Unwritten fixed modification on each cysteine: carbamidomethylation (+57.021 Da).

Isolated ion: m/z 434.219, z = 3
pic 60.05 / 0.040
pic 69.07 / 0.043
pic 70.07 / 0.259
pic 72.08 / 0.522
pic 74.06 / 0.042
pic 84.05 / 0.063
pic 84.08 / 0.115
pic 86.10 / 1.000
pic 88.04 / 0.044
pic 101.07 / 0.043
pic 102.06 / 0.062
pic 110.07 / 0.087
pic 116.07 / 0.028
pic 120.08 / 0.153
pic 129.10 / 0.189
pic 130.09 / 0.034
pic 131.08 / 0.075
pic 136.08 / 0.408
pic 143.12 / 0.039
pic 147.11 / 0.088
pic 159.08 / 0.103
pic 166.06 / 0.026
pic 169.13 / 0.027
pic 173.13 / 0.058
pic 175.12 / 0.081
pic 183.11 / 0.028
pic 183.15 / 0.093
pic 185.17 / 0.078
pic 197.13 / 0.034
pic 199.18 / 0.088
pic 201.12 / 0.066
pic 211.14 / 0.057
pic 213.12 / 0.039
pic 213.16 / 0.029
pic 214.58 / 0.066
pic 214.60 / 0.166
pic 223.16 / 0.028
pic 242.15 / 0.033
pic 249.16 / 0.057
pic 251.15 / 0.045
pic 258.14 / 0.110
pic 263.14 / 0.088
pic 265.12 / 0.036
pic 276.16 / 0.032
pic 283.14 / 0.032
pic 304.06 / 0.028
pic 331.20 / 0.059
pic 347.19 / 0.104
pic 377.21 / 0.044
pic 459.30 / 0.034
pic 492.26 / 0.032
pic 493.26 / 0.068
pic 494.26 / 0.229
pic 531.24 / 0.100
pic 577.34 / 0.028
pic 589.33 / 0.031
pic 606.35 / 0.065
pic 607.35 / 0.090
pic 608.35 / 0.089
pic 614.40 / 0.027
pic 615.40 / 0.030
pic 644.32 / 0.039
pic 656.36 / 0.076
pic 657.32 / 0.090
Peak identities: 147.11 [y1 +K] | 74.06 [y1 2+] | 276.16 [y2 +E] | 347.19 [y3 +A] | 494.26 [y4 +F] | 657.32 [y5 +Y] | 531.24 [b5] | 644.32 [b6 +I] | 129.10 [y1-H2O] | 130.09 [y1-NH3] | 258.14 [y2-H2O] | 60.05 [a1] | 84.05 [Imm-E-H2O] | 84.08 [Imm-K-NH3] | 86.10 [Imm-L/I] | 88.04 [Imm-D] | 102.06 [Imm-E] | 120.08 [Imm-F] | 136.08 [Imm-Y]
Candidates:
1) SKEDAIYFAEK [confident, 99%]
Modified residues: none
Chemical formula: C59H89N13O20
Explained intensity: 48%
Backbone bonds with an ion: 6 of 10
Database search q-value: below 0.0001
From protein: NADH dehydrogenase [ubiquinone] iron-sulfur protein 4, mitochondrial (CNAG_06180, J9VVE1)
Location: 132-142
Observed mass: 1299.635 Da

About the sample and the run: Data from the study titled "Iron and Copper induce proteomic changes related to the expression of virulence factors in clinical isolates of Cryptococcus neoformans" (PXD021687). Species: Cryptococcus neoformans VNI. Sample details: strain: clinical isolate 2807 (VNI); material: cytoplasmic protein extract of yeast cells; medium: minimal medium. Enzymatic digestion was performed using trypsin. Run on Q Exactive HF.